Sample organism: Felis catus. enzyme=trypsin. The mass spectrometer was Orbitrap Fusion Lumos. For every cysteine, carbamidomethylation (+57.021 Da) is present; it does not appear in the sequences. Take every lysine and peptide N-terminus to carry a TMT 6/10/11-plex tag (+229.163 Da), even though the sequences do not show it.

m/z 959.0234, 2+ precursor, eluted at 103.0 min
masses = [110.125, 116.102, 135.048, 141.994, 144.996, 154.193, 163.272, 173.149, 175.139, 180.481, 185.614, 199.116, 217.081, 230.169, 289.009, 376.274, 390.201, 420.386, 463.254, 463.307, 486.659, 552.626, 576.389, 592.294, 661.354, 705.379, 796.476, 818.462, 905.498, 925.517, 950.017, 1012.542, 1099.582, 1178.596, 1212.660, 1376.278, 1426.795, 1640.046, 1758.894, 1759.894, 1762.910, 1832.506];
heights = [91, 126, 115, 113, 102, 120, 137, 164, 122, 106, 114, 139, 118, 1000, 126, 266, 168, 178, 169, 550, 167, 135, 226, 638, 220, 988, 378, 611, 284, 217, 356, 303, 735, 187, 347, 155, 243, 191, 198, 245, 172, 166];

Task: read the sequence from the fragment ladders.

Neutral mass 1916.032 Da (precursor m/z 959.0234, 2+).

y-ion series, C-terminus onward, starting at 19.018 (water plus a proton):
y1 376.274: +357.256 = K(+229.16)
y2 463.307: +87.033 = S
y3 576.389: +113.082 = L/I
y5 796.476: +220.087 = a gap, perhaps G + Y
y6 925.517: +129.041 = E
y7 1012.542: +87.025 = S
y8 1099.582: +87.040 = S
y9 1212.660: +113.078 = L/I
y11 1426.795: +214.135 = a gap, perhaps L/I + T
Subtracting the last y ion from MH+: 490.24 = a gap, perhaps C(+57.02) + T, or M(+15.99) + N, after taking off the terminal +229.16

For the b series, read from the N-terminus and start from a proton (1.007):
b1 390.201: +389.194 = C(+57.02) with the terminal +229.16
b3 592.294: +202.093 = a gap, perhaps A + M, or T + T
b4 705.379: +113.085 = L/I
b5 818.462: +113.083 = L/I
b6 905.498: +87.036 = S
b(n) 1178.596: +273.098 = a gap, perhaps C(+57.02) + L/I, or S + W

Between the cleavages of b 390.201 and y 1426.795, by the precursor mass: 101.05 = T
Between the cleavages of b 592.294 and y 1426.795, by the precursor mass: 101.04 = T
Between the cleavages of b 1178.596 and y 796.476, by the precursor mass: 57.03 = G
Between the cleavages of b 1178.596 and y 576.389, by the precursor mass: 163.06 = Y

The peptide matched here is CTTLISSEGYISK; its mass is calculated as 1916.033 Da. The steps do not tell L from I, so the letters chosen there are not shown by the ladders.

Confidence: very strong, 99%
Annotated peaks: 217.081 is int(SE); 230.169 is whole tag; 376.274 is y_1; 390.201 is b_1; 463.254 is a_2; 463.307 is y_2; 576.389 is y_3; 592.294 is b_3; 705.379 is b_4; 796.476 is y_5; 818.462 is b_5; 905.498 is b_6; 925.517 is y_6; 950.017 is precursor-H2O++; 1012.542 is y_7; 1099.582 is y_8; 1178.596 is b_9; 1212.660 is y_9; 1426.795 is y_11